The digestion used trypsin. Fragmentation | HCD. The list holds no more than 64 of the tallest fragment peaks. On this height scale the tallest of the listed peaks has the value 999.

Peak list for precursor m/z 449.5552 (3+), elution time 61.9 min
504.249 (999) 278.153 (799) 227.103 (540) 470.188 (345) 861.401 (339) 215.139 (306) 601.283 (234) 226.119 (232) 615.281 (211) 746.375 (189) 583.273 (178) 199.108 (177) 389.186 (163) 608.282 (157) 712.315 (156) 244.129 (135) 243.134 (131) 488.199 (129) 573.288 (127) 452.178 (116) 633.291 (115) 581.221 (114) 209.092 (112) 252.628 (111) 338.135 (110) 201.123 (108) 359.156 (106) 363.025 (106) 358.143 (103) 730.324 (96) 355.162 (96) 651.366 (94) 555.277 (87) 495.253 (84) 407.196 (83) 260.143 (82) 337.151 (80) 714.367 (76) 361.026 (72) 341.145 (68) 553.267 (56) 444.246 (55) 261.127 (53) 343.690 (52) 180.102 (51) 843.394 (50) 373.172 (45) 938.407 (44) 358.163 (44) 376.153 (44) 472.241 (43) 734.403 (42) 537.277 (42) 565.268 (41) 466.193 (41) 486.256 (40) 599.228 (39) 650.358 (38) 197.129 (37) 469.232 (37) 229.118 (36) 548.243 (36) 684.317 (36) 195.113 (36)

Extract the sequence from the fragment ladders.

Neutral precursor mass: 1345.644 Da, from m/z 449.5552 at charge 3+.

Reading from the C-terminal end, the y series starts at water plus a proton (19.018):
y2 278.153: +259.135 = tentatively K + M, order unknown
y3 407.196: +129.043 = E
y4 504.249: +97.053 = P
y5 633.291: +129.042 = E
y6 746.375: +113.084 = L/I
y7 861.401: +115.026 = D
End of the y ladder to MH+: 485.25 = an open gap

b series, reading in from the N-terminus, initial value a proton (1.007):
b2 243.134: +242.127 = tentatively E + L/I, or K + N, order unknown
b3 358.163: +115.029 = D
b4 486.256: +128.093 = K
b5 601.283: +115.027 = D
b6 714.367: +113.084 = L/I

Putting the steps together: {242.127}DKDLEPE{259.135}. This is not a full sequence. L is written for L/I.

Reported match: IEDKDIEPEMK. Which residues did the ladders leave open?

242.127: IE, 242.127 by calculation
259.135: MK, 259.135 by calculation
Its calculated mass is 1345.644 Da, and the precursor gives 1345.644.

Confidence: 99%
Fragment annotation:
199.108	internal-EP-CO
201.123	internal-DI-CO
209.092	internal-EP-H2O
215.139	a2
227.103	internal-EP
229.118	internal-DI
243.134	b2
244.129	internal-DK
252.628	y4++
260.143	y2-H2O
261.127	y2-NH3
278.153	y2
355.162	internal-EDK-H2O
358.143	internal-PEM
358.163	b3
359.156	internal-DKD
373.172	internal-EDK
389.186	y3-H2O
407.196	y3
469.232	b4-NH3
472.241	internal-DKDI
486.256	b4
488.199	internal-EDKD
495.253	y8++
504.249	y4
573.288	a5
583.273	b5-H2O
601.283	b5
608.282	y10-H2O++
615.281	y5-H2O
633.291	y5
714.367	b6
746.375	y6
861.401	y7